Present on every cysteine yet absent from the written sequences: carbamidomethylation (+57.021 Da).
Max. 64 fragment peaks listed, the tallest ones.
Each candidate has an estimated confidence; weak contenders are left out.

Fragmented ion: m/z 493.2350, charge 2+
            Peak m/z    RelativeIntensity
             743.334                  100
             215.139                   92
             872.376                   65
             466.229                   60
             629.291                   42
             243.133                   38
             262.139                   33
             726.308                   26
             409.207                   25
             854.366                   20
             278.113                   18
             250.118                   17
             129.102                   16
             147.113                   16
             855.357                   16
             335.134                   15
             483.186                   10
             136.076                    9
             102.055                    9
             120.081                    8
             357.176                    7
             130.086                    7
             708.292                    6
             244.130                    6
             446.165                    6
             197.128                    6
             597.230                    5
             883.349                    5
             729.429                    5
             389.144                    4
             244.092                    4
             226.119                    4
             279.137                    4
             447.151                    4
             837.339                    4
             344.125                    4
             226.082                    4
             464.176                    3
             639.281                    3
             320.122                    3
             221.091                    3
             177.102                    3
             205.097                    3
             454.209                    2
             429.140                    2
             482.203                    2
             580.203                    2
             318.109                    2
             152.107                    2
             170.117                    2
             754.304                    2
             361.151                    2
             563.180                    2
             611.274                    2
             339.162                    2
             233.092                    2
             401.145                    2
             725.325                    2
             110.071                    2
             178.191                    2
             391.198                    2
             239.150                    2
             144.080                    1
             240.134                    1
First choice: LENYGFDK (99%)
Molecular formula: C45H64N10O15
Theoretical neutral mass: 984.4553 Da
Precursor mass error: +0.2 ppm
Intensity explained: 88%
Bonds covered: 7 of 7
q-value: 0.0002
Precursor neutral mass: 984.455 Da
Order taken from the database: none
Labelled peaks: 102.055 [E immonium]; 120.081 [F immonium]; 129.102 [y1-H2O]; 130.086 [y1-NH3]; 136.076 [Y immonium]; 147.113 [y1]; 177.102 [GF-CO internal]; 205.097 [GF internal]; 215.139 [a2]; 221.091 [YG internal]; 226.082 [EN-H2O internal]; 243.133 [b2]; 244.092 [EN internal]; 244.130 [y2-H2O]; 250.118 [NY-CO internal]; 262.139 [y2]; 278.113 [NY internal]; 320.122 [GFD internal]; 335.134 [NYG internal]; 339.162 [b3-H2O]; 357.176 [b3]; 391.198 [y3-H2O]; 409.207 [y3]; 464.176 [ENYG internal]; 466.229 [y4]; 482.203 [NYGF internal]; 483.186 [YGFD internal]; 629.291 [y5]; 725.325 [y6-H2O]; 726.308 [y6-NH3]; 743.334 [y6]; 854.366 [y7-H2O]; 855.357 [y7-NH3]; 872.376 [y7]

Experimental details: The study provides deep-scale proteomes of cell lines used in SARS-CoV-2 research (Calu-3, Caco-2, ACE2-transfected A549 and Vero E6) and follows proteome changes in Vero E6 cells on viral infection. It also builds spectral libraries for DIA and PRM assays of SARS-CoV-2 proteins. Digestion enzyme: trypsin. Data were collected on Orbitrap Fusion Lumos.